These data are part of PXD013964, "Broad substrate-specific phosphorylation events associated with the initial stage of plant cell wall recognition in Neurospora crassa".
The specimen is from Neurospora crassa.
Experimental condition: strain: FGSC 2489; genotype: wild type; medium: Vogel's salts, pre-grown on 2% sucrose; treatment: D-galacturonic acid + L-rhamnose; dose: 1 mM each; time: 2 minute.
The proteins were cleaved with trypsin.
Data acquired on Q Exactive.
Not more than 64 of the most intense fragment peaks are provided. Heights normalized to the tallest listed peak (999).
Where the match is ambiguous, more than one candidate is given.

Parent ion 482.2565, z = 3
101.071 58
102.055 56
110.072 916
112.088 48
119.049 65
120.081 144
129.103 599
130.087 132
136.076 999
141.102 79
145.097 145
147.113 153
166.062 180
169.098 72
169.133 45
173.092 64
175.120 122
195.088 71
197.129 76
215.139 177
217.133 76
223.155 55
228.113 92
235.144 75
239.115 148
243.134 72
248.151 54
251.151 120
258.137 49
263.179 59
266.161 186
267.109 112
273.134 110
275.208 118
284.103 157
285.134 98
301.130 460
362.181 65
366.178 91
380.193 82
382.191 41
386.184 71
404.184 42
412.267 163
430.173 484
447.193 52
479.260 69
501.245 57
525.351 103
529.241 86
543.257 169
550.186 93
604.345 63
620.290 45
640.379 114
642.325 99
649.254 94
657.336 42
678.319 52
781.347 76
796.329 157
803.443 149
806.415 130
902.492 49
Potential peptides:
* YHEIVYDLHKK	99%
Monoisotopic mass: 1443.7510 Da
Error: -2.3 ppm
Explained intensity: 68%
Backbone bonds with an ion: 9 of 10
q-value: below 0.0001
Organism: Neurospora crassa
Order taken from the database: Y1-H2
Interpreted peaks:
101.071 58 n/a
102.055 56 immonium E
110.072 916 immonium H
112.088 48 n/a
119.049 65 n/a
120.081 144 n/a
129.103 599 y1-H2O
130.087 132 y1-NH3
136.076 999 immonium Y
141.102 79 n/a
145.097 145 n/a
147.113 153 y1
166.062 180 n/a
169.098 72 n/a
169.133 45 n/a
173.092 64 n/a
175.120 122 n/a
195.088 71 n/a
197.129 76 n/a
215.139 177 internal EI-CO
217.133 76 n/a
223.155 55 internal LH-CO
228.113 92 n/a
235.144 75 n/a
239.115 148 internal HE-CO
243.134 72 internal EI
248.151 54 n/a
251.151 120 internal LH
258.137 49 n/a
263.179 59 y4^2+
266.161 186 internal HK
267.109 112 internal HE
273.134 110 a2
275.208 118 y2
284.103 157 n/a
285.134 98 n/a
301.130 460 b2
362.181 65 internal HEI-H2O
366.178 91 internal DLH
380.193 82 internal HEI
382.191 41 n/a
386.184 71 n/a
404.184 42 n/a
412.267 163 y3
430.173 484 b3
447.193 52 n/a
479.260 69 internal HEIV
501.245 57 n/a
525.351 103 y4
529.241 86 internal YDLH
543.257 169 b4
550.186 93 n/a
604.345 63 n/a
620.290 45 n/a
640.379 114 y5
642.325 99 b5
649.254 94 n/a
657.336 42 n/a
678.319 52 n/a
781.347 76 n/a
796.329 157 n/a
803.443 149 y6
806.415 130 n/a
902.492 49 n/a